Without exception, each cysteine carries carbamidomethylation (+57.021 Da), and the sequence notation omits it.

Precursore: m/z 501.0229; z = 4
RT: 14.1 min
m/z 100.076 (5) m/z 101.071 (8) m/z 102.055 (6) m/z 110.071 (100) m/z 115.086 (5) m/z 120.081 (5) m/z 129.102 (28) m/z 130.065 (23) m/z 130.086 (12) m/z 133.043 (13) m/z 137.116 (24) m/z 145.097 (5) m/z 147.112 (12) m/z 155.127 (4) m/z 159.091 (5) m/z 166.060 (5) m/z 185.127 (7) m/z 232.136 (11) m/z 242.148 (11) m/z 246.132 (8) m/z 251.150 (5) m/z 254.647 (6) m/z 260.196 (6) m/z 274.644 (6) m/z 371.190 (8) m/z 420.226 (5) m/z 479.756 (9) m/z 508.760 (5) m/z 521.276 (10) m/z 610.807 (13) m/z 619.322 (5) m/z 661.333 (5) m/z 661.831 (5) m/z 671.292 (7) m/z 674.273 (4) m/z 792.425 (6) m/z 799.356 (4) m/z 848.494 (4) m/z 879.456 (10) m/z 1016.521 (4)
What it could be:
- KIEHGALVHHSGTITCLK | 99%
Mods: only the fixed ones
Calculated mass: 2000.0626 Da
Precursor error: -0.0 ppm
Bond coverage: 9 of 17
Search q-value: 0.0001
Species: Homo sapiens
Residues the ladder does not order: K1-H4, G5-V8, G12-I14
Peak identities:
m/z 100.076 (5)[unknown] m/z 101.071 (8)[unknown] m/z 102.055 (6)[E immonium] m/z 110.071 (100)[H immonium] m/z 115.086 (5)[unknown] m/z 120.081 (5)[unknown] m/z 129.102 (28)[y1-H2O] m/z 130.065 (23)[unknown] m/z 130.086 (12)[y1-NH3] m/z 133.043 (13)[C(cam) immonium] m/z 137.116 (24)[unknown] m/z 145.097 (5)[unknown] m/z 147.112 (12)[y1] m/z 155.127 (4)[unknown] m/z 159.091 (5)[unknown] m/z 166.060 (5)[unknown] m/z 185.127 (7)[internal AL] m/z 232.136 (11)[unknown] m/z 242.148 (11)[internal GAL] m/z 246.132 (8)[b4-NH3²⁺] m/z 251.150 (5)[unknown] m/z 254.647 (6)[b4²⁺] m/z 260.196 (6)[y2] m/z 274.644 (6)[b5-NH3²⁺] m/z 371.190 (8)[unknown] m/z 420.226 (5)[y3] m/z 479.756 (9)[unknown] m/z 508.760 (5)[y9²⁺] m/z 521.276 (10)[y4] m/z 610.807 (13)[unknown] m/z 619.322 (5)[b6-NH3] m/z 661.333 (5)[unknown] m/z 661.831 (5)[unknown] m/z 671.292 (7)[unknown] m/z 674.273 (4)[unknown] m/z 792.425 (6)[y7] m/z 799.356 (4)[unknown] m/z 848.494 (4)[b8] m/z 879.456 (10)[y8] m/z 1016.521 (4)[y9]

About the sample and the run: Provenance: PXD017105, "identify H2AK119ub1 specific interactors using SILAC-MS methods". The biological source of the sample is Homo sapiens. Digestion enzyme: trypsin. Acquired on Q Exactive with HCD.